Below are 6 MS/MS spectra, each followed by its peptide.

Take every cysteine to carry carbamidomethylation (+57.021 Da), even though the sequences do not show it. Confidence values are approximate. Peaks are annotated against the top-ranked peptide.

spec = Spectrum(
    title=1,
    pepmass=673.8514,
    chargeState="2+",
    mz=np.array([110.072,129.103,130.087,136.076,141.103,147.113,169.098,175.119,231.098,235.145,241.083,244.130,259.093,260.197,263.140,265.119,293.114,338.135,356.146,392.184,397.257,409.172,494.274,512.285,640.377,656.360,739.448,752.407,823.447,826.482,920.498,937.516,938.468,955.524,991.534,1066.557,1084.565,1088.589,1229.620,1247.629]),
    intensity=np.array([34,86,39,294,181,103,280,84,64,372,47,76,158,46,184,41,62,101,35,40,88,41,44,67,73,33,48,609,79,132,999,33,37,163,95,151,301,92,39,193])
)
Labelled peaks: 147.113: y1, 260.197: y2, 397.257: y3, 512.285: y4, 640.377: y5, 739.448: y6, 826.482: y7, 955.524: y8, 1084.565: y9, 1247.629: y10, 263.140: b2, 392.184: b3, 129.103: y1-H2O, 130.087: y1-NH3, 494.274: y4-H2O, 937.516: y8-H2O, 1066.557: y9-H2O, 1229.620: y10-H2O, 235.145: a2, 231.098: int EE-CO, 241.083: int EE-H2O, 244.130: int KD, 259.093: int EE, 265.119: int YE-CO, 293.114: int YE, 110.072: imm H, 136.076: imm Y
Sequences that fit:
1. VYEESVKDHLK, very strong
Molecular formula: C60H95N15O20
Cleavages seen: 10 of 10
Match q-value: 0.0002

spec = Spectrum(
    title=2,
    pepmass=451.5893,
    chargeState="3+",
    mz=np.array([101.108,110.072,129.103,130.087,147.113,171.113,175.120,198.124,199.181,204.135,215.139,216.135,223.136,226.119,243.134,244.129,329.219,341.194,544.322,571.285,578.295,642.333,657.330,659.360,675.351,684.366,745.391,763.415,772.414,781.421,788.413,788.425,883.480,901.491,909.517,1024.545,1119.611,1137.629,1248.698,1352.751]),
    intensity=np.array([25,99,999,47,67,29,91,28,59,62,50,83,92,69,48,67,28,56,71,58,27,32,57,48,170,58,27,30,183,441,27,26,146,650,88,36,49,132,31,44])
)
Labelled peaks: 147.113: y1, 204.135: y2, 341.194: y3, 571.285: y5, 684.366: y6, 781.421: y7, 909.517: y8, 1024.545: y9, 1137.629: y10, 216.135: b2, 329.219: b3, 129.103: y1-H2O, 130.087: y1-NH3, 763.415: y7-H2O, 1119.611: y10-H2O, 1248.698: y11-NH3, 198.124: b2-H2O, 1352.751: precursor, 578.295: int PLETH, 101.108: imm K, 110.072: imm H
Sequences that fit:
1. SKLDKPLETHGK, very strong
Molecular formula: C59H101N17O19
Cleavages seen: 9 of 11
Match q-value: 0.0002

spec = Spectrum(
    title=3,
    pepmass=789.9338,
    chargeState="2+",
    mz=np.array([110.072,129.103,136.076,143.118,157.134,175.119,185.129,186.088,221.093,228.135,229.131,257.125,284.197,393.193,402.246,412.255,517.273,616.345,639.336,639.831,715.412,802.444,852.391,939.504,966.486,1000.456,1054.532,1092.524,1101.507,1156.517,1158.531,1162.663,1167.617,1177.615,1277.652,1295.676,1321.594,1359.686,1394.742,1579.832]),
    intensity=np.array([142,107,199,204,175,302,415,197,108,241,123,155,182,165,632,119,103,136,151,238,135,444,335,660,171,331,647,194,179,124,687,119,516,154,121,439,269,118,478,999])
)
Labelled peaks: 175.119: y1, 402.246: y4, 517.273: y5, 616.345: y6, 715.412: y7, 802.444: y8, 939.504: y9, 1054.532: y10, 1167.617: y11, 1295.676: y12, 1394.742: y13, 185.129: b2, 284.197: b3, 412.255: b4, 1177.615: b11, 1277.652: y12-H2O, 639.336: y12-H2O^2+, 639.831: y12-NH3^2+, 157.134: a2, 228.135: int VQ, 110.072: imm H
Sequences that fit:
1. ALVQLDHSVVDGAVR, very strong
Molecular formula: C68H115N21O22
Cleavages seen: 11 of 14
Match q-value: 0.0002

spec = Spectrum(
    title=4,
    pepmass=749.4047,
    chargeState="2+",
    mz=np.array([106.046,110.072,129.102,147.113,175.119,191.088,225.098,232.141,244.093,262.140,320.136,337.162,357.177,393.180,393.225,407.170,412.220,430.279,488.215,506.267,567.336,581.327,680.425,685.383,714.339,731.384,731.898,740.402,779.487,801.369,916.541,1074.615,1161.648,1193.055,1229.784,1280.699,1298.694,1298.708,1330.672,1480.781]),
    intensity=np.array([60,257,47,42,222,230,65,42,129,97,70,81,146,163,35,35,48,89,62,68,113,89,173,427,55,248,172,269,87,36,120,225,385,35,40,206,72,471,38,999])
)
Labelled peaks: 175.119: y1, 430.279: y4, 567.336: y5, 680.425: y6, 779.487: y7, 916.541: y8, 1074.615: y10, 1161.648: y11, 581.327: y11^2+, 1298.708: y12, 337.162: b3, 1280.699: y12-H2O, 320.136: b3-NH3, 407.170: b4-NH3, 801.369: b8-NH3, 740.402: precursor-H2O^2+, 225.098: int HS, 393.225: int LHAA, 110.072: imm H
Sequences that fit:
1. QAHSGTHVLHAALR, very strong
Molecular formula: C64H104N24O18
Cleavages seen: 9 of 13
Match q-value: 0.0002

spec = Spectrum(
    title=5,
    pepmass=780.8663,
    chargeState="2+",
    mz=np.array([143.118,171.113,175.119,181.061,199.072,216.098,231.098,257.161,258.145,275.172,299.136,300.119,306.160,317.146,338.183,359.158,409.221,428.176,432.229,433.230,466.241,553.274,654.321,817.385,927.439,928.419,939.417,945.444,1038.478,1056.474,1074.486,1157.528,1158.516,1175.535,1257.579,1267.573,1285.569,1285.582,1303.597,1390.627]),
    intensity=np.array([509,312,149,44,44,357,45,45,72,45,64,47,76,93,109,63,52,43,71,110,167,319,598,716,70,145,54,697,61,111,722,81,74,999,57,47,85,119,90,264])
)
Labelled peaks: 175.119: y1, 338.183: y2, 409.221: y3, 466.241: y4, 553.274: y5, 654.321: y6, 817.385: y7, 945.444: y8, 1074.486: y9, 1175.535: y10, 1303.597: y11, 1390.627: y12, 171.113: b2, 258.145: b3, 927.439: y8-H2O, 928.419: y8-NH3, 1056.474: y9-H2O, 1157.528: y10-H2O, 1158.516: y10-NH3, 1285.582: y11-H2O, 143.118: a2, 216.098: int SQ, 231.098: int TE, 299.136: int SQT-H2O, 317.146: int SQT, 359.158: int QTE
Sequences that fit:
1. GISQTEQYTSGAYR, very strong
Molecular formula: C66H101N19O25
Cleavages seen: 12 of 13
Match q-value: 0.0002

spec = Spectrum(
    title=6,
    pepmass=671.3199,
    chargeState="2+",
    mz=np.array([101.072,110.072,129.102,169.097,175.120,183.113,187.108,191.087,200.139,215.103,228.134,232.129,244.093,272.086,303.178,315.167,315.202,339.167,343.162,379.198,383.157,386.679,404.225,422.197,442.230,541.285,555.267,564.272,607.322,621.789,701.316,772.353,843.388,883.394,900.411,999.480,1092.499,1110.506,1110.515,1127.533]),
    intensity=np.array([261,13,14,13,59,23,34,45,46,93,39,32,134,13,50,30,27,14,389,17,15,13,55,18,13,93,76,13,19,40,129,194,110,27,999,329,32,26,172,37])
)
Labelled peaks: 175.120: y1, 303.178: y3, 404.225: y4, 541.285: y5, 701.316: y6, 772.353: y7, 386.679: y7^2+, 843.388: y8, 422.197: y8^2+, 900.411: y9, 999.480: y10, 1127.533: y11, 564.272: y11^2+, 621.789: y12^2+, 215.103: b2, 343.162: b3, 442.230: b4, 1110.515: y11-NH3, 555.267: y11-H2O^2+, 187.108: a2, 315.167: a3, 200.139: int QV-CO, 228.134: int QV, 244.093: int DQ, 101.072: imm Q, 110.072: imm H
Sequences that fit:
1. VDQVGAACHTGAR, very strong
Molecular formula: C53H88N20O19S
Cleavages seen: 11 of 12
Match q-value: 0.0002

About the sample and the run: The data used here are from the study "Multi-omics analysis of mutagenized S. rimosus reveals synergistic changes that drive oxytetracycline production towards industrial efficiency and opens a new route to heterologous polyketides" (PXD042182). The biological material was derived from Streptomyces rimosus subsp. rimosus. The digesting enzyme was trypsin. Measured on Q Exactive HF. Processing: isotope clusters collapsed and converted to charge 1; other peaks left as measured.